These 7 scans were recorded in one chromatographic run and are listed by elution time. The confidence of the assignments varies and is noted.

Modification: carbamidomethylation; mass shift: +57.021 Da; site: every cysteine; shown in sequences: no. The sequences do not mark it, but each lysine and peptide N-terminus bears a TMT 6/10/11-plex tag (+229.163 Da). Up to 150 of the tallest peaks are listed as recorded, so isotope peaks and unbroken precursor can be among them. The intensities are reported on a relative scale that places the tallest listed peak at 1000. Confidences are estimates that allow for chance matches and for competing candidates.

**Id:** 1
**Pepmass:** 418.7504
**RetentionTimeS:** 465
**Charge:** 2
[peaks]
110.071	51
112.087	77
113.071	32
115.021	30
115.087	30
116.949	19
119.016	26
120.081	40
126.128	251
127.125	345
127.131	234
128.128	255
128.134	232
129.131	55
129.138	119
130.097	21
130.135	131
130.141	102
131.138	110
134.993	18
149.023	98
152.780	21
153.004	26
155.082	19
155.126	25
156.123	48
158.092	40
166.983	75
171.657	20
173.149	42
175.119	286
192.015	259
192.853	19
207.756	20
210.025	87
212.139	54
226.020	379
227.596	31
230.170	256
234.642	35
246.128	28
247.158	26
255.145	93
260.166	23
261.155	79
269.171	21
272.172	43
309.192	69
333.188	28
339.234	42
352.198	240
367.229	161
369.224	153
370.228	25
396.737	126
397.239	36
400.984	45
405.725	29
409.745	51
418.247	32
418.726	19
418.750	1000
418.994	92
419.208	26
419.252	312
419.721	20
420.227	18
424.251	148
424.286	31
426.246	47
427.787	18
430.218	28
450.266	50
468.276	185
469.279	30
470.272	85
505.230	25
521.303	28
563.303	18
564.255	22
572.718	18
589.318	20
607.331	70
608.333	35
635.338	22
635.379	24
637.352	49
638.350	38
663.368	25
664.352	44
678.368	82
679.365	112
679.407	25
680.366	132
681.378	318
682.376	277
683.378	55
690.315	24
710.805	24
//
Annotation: nothing assigned
Candidates, best first: no confident match

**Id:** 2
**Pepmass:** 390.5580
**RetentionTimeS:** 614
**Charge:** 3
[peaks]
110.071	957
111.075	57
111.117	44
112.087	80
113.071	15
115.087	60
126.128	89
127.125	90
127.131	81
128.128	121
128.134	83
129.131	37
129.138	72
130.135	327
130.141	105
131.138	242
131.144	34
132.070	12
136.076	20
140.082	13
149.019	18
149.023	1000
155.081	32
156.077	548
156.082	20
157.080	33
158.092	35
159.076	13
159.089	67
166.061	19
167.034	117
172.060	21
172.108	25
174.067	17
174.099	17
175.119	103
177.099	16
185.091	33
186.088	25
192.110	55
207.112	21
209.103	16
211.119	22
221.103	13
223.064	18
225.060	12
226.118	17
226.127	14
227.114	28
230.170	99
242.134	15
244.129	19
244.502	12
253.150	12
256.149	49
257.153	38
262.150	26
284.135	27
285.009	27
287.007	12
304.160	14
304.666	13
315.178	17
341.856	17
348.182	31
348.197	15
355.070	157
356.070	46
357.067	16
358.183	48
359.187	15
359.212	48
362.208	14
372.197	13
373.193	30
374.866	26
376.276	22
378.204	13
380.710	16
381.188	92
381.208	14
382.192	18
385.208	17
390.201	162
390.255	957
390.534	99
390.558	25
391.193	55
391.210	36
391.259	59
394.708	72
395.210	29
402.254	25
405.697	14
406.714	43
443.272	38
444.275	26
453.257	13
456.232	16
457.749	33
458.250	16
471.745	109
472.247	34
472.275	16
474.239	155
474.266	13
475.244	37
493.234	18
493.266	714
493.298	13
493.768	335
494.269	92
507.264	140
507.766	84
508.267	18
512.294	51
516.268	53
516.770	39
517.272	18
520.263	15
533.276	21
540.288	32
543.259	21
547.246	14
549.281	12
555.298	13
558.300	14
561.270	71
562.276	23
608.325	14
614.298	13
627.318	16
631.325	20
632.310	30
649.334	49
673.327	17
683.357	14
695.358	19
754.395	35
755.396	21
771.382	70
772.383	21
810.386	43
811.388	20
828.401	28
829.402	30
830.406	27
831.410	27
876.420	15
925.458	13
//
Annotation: nothing assigned
Candidates, best first: no confident match

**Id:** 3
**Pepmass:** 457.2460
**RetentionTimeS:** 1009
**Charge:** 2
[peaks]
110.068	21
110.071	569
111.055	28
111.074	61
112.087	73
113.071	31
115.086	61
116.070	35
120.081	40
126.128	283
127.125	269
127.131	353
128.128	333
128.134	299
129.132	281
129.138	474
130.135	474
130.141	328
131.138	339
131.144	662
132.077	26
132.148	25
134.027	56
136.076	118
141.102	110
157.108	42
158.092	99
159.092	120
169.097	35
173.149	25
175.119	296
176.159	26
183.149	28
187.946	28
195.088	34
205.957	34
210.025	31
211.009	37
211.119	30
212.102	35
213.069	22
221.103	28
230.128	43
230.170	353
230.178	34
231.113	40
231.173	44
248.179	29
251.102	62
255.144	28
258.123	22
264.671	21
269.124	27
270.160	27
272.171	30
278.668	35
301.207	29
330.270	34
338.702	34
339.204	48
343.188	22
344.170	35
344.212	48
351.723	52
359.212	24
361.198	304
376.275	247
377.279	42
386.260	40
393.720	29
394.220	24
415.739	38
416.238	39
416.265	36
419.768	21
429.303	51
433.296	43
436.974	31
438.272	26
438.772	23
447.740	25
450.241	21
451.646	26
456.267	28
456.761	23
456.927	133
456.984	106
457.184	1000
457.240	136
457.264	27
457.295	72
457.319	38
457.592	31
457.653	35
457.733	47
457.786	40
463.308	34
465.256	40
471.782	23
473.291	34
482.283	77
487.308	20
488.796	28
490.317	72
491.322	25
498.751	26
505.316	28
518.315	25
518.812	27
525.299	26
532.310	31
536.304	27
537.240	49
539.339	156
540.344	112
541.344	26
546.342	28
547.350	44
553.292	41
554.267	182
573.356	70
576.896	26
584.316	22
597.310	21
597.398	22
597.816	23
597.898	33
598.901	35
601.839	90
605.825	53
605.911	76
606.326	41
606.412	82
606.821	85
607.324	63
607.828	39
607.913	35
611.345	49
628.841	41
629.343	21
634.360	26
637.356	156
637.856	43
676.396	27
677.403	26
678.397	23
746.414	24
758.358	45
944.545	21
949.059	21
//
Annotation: nothing assigned
Candidates, best first: none found

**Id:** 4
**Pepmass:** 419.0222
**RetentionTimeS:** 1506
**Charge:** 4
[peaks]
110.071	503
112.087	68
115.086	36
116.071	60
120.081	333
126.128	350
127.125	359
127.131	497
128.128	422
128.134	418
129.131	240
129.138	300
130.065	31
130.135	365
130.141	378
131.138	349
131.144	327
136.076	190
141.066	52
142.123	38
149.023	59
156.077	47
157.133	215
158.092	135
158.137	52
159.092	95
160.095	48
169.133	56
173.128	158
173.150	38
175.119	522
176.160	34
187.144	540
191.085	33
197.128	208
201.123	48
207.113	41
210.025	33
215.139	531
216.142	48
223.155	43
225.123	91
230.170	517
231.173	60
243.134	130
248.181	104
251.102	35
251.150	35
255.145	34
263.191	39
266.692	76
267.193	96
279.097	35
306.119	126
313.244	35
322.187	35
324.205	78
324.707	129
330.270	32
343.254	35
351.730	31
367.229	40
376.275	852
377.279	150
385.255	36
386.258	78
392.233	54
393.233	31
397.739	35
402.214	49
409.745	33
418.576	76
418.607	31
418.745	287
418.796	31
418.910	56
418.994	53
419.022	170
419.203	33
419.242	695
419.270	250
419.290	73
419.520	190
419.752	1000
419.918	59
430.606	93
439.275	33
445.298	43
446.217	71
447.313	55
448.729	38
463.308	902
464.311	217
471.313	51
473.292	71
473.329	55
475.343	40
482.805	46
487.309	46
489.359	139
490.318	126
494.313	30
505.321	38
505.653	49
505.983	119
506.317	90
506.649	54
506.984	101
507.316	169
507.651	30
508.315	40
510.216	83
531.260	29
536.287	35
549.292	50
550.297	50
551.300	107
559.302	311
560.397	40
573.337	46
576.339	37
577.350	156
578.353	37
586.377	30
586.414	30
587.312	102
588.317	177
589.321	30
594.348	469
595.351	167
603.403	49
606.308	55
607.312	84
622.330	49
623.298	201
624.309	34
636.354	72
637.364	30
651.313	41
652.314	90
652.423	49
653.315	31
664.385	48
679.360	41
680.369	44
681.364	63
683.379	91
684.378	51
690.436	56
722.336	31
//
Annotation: nothing assigned
Candidates, best first: no peptide assigned

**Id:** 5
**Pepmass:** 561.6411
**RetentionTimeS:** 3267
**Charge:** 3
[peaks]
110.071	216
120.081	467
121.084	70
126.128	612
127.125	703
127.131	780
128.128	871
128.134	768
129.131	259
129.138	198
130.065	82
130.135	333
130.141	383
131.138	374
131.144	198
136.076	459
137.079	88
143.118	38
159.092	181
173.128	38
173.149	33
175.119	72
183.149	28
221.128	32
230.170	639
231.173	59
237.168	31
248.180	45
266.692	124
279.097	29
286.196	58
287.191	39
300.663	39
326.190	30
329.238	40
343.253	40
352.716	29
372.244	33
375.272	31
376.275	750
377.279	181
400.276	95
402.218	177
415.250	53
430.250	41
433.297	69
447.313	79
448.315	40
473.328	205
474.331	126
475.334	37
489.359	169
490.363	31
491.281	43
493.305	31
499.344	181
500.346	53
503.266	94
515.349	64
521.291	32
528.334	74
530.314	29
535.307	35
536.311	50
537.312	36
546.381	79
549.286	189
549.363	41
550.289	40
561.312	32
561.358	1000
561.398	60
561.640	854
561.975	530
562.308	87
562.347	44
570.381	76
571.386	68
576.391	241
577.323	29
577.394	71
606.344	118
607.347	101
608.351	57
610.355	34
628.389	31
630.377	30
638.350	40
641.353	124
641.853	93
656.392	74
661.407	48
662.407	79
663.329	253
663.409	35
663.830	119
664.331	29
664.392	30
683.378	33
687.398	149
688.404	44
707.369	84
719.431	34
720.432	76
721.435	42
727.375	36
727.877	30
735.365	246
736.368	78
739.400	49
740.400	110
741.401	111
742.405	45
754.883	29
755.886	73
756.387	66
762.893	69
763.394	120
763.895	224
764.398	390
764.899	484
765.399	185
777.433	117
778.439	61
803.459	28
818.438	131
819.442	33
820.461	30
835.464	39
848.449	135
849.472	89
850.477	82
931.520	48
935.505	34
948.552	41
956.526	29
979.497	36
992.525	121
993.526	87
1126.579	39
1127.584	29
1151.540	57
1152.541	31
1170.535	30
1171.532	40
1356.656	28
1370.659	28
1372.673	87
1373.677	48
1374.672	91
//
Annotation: nothing assigned
Candidates, best first: unknown

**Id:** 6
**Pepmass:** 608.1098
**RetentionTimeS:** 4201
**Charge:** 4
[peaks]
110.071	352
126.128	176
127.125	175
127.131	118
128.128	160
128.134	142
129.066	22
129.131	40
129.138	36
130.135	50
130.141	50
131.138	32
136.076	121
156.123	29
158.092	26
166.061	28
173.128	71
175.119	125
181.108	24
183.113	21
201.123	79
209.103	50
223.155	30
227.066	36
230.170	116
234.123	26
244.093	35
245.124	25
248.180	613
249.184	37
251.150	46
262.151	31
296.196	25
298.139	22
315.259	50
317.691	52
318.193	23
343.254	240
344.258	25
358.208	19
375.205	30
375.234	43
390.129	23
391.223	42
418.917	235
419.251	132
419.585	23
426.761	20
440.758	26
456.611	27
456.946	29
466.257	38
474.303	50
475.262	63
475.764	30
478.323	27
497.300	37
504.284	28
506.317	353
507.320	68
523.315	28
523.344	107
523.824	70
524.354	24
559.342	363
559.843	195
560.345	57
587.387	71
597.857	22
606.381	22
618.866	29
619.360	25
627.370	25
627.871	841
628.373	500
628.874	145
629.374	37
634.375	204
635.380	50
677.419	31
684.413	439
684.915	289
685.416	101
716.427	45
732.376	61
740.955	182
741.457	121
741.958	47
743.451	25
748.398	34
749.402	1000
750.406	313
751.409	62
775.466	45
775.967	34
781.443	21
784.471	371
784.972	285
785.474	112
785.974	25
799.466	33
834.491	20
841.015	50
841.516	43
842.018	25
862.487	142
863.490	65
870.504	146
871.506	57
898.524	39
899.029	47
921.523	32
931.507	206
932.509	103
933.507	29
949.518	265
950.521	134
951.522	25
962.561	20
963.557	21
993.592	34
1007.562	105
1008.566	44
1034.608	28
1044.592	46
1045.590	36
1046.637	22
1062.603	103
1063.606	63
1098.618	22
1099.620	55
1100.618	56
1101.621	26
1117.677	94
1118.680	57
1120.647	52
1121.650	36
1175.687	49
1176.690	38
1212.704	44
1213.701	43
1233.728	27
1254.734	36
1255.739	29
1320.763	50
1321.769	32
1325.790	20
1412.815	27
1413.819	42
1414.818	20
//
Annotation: nothing assigned
Candidates, best first: unidentified

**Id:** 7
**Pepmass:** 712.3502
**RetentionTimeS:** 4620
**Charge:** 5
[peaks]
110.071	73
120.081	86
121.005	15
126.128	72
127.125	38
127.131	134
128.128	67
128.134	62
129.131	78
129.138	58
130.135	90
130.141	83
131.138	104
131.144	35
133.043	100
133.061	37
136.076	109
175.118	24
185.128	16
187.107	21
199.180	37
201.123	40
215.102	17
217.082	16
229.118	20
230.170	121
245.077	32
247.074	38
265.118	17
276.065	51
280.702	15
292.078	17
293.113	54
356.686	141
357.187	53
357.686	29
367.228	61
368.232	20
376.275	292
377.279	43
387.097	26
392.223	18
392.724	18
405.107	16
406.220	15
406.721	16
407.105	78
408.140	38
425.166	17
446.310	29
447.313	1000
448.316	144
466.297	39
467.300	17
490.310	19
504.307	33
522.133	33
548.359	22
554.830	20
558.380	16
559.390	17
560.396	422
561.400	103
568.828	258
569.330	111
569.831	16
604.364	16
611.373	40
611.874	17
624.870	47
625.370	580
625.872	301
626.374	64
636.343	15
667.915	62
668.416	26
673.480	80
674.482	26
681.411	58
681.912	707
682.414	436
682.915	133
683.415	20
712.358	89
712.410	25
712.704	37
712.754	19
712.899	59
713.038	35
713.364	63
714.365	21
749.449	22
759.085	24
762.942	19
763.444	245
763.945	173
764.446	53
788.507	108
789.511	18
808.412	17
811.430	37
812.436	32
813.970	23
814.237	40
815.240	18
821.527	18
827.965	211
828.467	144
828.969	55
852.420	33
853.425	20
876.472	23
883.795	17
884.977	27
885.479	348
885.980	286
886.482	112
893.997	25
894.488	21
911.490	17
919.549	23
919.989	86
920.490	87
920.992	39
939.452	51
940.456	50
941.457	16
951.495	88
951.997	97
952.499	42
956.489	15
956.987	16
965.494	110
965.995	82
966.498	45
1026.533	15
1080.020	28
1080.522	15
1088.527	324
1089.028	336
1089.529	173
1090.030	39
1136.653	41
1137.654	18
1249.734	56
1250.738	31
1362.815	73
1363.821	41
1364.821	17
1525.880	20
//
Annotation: nothing assigned
Candidates, best first: no confident match
Some peaks fit a peptide that may have been co-isolated: AKYWELIYEDCMDLIAK, 4+, precursor 712.89. Ions: y1 376.275, y2 447.313, y3 560.396, y4 673.480, y5 788.507, b3 821.527, y6 919.549, b5 1136.653, b6 1249.734, b7 1362.815, b8 1525.880

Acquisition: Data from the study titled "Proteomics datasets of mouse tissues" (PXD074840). Biological source: Mus musculus. Conditions of this sample: strain: C57BL/6N; sex: male and female mixed in TMT set. The protease used was trypsin. Fragmentation was carried out by HCD, with Orbitrap Exploris 240 as the instrument.